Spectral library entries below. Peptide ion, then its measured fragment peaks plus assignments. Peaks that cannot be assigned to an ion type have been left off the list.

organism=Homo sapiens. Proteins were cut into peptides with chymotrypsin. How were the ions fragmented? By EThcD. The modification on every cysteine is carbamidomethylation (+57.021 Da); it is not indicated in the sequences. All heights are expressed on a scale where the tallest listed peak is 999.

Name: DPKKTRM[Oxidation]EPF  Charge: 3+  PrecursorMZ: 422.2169
```text
277.16:113 b5-NH3++
358.21:253 c3
376.17:106 z3
383.88:844 y9+++
445.75:357 c7++
486.31:299 c4
518.78:203 z8++
558.80:999 c9++
587.35:556 c5
679.30:442 z5
743.46:99 c6
780.35:172 z6
890.49:112 c7
908.45:166 z7
1034.54:196 y8-H2O
```
Reliability: 0.99